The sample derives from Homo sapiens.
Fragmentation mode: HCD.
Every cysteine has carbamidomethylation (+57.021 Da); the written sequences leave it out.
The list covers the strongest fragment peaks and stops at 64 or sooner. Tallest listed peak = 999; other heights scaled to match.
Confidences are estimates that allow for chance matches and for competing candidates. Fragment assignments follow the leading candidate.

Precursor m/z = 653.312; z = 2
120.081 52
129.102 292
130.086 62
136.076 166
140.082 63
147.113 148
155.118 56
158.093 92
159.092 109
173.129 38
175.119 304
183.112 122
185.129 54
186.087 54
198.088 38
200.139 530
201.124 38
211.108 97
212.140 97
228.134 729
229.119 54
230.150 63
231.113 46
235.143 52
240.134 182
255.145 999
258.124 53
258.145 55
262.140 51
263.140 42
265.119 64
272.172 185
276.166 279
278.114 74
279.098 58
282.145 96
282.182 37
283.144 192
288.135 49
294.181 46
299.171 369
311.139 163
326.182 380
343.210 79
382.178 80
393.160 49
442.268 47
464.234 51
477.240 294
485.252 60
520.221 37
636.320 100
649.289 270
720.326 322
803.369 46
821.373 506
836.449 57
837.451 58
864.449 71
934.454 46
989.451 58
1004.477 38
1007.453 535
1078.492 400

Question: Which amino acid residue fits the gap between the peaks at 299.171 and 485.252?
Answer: Taking the difference yields 186.081, in agreement with tryptophan (W), residue mass 186.079.

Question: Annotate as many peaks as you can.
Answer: 175.12 y1 | 276.17 y2 | 477.24 y4 | 649.29 y6 | 720.33 y7 | 821.37 y8 | 1007.45 y9 | 1078.49 y10 | 228.13 b2 | 299.17 b3 | 485.25 b4 | 158.09 y1-NH3 | 803.37 y8-H2O | 989.45 y9-H2O | 211.11 b2-NH3 | 282.15 b3-NH3 | 200.14 a2 | 185.13 int LA | 258.12 int AW | 288.14 int WT | 159.09 imm(W)

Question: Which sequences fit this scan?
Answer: NLAWTAGN[Deamidated]SNTR, near certain, 98%

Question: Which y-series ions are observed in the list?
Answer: y1, y2, y4, y6, y7, y8, y9 and y10.

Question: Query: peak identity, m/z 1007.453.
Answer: The ion y9 accounts for m/z 1007.453: the last 9 residues (WTAGNSNTR), charge 1+.